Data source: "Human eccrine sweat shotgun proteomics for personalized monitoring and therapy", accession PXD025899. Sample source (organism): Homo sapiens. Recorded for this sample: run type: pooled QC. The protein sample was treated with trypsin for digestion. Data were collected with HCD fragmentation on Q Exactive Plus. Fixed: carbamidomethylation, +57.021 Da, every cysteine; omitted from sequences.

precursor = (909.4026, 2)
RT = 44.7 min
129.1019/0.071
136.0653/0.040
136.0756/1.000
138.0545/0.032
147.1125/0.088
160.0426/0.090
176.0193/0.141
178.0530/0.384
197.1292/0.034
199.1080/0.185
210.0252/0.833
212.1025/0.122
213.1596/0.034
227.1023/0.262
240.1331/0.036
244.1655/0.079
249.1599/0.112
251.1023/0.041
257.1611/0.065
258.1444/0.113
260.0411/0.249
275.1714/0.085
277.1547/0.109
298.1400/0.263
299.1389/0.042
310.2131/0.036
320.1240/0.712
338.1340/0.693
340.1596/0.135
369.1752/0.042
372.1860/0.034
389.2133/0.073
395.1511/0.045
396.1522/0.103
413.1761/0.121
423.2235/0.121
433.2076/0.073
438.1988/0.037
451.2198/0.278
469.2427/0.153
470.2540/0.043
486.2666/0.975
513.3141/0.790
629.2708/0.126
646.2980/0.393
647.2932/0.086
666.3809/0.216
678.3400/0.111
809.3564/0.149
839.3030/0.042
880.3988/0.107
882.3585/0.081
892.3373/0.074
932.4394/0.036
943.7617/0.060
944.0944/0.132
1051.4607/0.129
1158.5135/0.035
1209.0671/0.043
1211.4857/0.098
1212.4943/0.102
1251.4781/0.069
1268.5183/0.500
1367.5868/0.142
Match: SSYLVGCGNAYCPNQK (confidence 99%)
Modifications: only the fixed ones; Formula: C76H116N22O26S2; Calculated monoisotopic mass: 1816.7873 Da; Matched intensity: 59%; Cleavages seen: 12 of 15; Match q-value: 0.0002; Taxon: Homo sapiens; Observed mass: 1816.791 Da; Termini: one end was not made by the enzyme; Stretches of unproven order: S1-Y3, G8-N9
Peak labels: 129.1019 [y1-H2O], 136.0756 [Imm-Y], 147.1125 [y1], 212.1025 [PN internal], 213.1596 [LV internal], 249.1599 [YL-CO internal], 251.1023 [SY internal], 257.1611 [y2-H2O], 258.1444 [y2-NH3], 275.1714 [y2], 277.1547 [YL internal], 320.1240 [b3-H2O], 338.1340 [b3], 340.1596 [PNQ internal], 372.1860 [y3-NH3], 389.2133 [y3], 423.2235 [a4], 433.2076 [b4-H2O], 451.2198 [b4], 469.2427 [y4-NH3], 486.2666 [y4], 629.2708 [y5-NH3], 646.2980 [y5], 809.3564 [y6], 880.3988 [y7], 1051.4607 [y9], 1211.4857 [y10], 1212.4943 [y10 isotope], 1251.4781 [y11-NH3], 1268.5183 [y11], 1367.5868 [y12]